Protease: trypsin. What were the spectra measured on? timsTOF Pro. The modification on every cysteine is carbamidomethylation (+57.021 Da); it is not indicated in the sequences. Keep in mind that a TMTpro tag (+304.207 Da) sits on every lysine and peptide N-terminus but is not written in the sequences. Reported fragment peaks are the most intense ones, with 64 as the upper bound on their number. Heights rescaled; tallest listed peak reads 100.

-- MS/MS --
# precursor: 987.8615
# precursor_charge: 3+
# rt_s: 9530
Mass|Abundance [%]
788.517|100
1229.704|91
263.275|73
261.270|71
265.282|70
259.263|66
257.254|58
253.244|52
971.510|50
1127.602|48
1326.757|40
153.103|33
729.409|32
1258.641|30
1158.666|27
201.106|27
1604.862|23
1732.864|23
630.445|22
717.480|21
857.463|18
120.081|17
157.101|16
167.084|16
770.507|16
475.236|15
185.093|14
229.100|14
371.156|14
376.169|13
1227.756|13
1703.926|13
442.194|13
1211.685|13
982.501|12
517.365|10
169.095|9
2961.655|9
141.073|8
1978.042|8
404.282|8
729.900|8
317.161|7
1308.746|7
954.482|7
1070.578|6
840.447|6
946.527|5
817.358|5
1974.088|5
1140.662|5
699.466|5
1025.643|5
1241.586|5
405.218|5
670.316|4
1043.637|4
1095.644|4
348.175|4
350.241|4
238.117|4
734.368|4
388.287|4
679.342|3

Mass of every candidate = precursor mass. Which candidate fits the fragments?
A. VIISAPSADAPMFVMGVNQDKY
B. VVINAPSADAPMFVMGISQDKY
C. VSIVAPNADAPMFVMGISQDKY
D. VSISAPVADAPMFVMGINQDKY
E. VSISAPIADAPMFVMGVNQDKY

Option A, VIISAPSADAPMFVMGVNQDKY. How many b and y ions match? 18 for A, 3 for B, 3 for C, 4 for D and 14 for E.

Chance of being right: 0.99
Annotated peaks: {"y3 +DKY": 729.409, "y4 +Q": 857.463, "y5 +N": 971.510, "y6 +V": 1070.578, "y7 +G": 1127.602, "y8 +M": 1258.641, "y12": 1732.864, "b1 +V": 404.282, "b2 +I": 517.365, "b3 +I": 630.445, "b4 +S": 717.480, "b5 +A": 788.517, "b8 +PSA": 1043.637, "b9 +D": 1158.666, "b10 +A": 1229.704, "b11 +P": 1326.757, "b13 +MF": 1604.862, "b14 +V": 1703.926, "y4-NH3": 840.447, "y5-NH3": 954.482, "b4-H2O": 699.466, "b5-H2O": 770.507, "b9-H2O": 1140.662, "b10-H2O": 1211.685, "b11-H2O": 1308.746, "internal-AP": 169.095, "internal-PS": 185.093, "internal-PM-CO": 201.106, "internal-PM": 229.100, "internal-PSAD": 371.156, "internal-PMF": 376.169, "internal-PSADA": 442.194, "internal-PMFV": 475.236, "imm F": 120.081}